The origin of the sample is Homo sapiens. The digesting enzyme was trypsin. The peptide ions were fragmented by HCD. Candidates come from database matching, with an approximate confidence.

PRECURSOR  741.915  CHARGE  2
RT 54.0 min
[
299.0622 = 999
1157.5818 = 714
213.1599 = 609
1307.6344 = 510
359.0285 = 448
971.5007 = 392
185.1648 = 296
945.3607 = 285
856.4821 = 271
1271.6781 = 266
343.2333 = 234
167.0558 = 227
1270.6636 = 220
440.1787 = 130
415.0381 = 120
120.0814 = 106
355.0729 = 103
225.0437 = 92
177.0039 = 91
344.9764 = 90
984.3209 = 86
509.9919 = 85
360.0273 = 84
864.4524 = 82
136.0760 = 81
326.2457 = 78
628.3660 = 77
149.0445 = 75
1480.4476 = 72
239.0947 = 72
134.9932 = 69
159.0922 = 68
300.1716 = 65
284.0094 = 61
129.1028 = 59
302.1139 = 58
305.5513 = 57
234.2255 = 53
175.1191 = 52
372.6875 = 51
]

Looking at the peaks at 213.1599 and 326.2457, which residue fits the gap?
Observed difference: 113.0858. Matching residue: leucine or isoleucine (L/I). Residue mass: 113.0841.

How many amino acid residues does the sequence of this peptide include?
13 residues in total.

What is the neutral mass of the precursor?
First m/z − 1.00728, then × 2: 1481.815 Da.

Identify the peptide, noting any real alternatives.
  VLIWN[Deamidated]LDVGEPVK (confidence 99%)

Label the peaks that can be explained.
129.1028,y1-H2O
159.0922,imm W
185.1648,a2
213.1599,b2
326.2457,b3
343.2333,y3
628.3660,y6
856.4821,y8
971.5007,y9
1157.5818,y10
1270.6636,y11
1271.6781,y11 isotope